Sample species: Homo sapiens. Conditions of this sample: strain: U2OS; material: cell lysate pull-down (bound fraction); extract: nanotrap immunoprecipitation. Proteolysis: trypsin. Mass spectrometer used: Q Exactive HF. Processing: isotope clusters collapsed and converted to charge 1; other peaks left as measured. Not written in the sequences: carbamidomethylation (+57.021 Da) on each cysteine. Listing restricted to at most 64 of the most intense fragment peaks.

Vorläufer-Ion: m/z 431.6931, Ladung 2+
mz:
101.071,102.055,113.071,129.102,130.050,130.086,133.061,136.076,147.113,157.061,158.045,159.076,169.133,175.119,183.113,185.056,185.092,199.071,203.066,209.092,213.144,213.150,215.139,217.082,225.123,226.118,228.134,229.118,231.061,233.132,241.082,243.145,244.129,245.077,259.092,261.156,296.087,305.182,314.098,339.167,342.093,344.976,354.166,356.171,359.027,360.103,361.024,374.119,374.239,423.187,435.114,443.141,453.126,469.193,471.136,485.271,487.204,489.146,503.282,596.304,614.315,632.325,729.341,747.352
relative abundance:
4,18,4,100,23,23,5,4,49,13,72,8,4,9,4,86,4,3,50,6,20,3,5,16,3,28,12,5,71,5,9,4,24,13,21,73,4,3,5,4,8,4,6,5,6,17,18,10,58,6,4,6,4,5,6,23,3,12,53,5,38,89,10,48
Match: DDEEINK
Conf.: 99%
Also possible: n/a
Mods: none
Molecular formula: C34H55N9O17
Mass error: +0.1 ppm
Explained intensity: 68%
Bonds covered: 6 of 6
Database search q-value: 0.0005
Neutral mass: 861.372 Da
Specificity: one end was not made by the enzyme
Fragment ions:
m/z 129.102: y1-H2O
m/z 632.325: y5
m/z 261.156: y2
m/z 231.061: b2
m/z 374.239: y3
m/z 503.282: y4
m/z 203.066: a2
m/z 147.113: y1
m/z 747.352: y6
m/z 614.315: y5-H2O
m/z 244.129: y2-NH3
m/z 485.271: y4-H2O
m/z 130.086: y1-NH3
m/z 259.092: int(EE)
m/z 102.055: Imm-E
m/z 360.103: b3
m/z 217.082: int(DE-CO)
m/z 245.077: int(DE)
m/z 228.134: int(IN)
m/z 489.146: b4
m/z 729.341: y6-H2O
m/z 374.119: int(DEE)
m/z 241.082: int(EE-H2O)
m/z 342.093: b3-H2O
m/z 471.136: b4-H2O
m/z 243.145: y2-H2O
m/z 487.204: int(DEEI)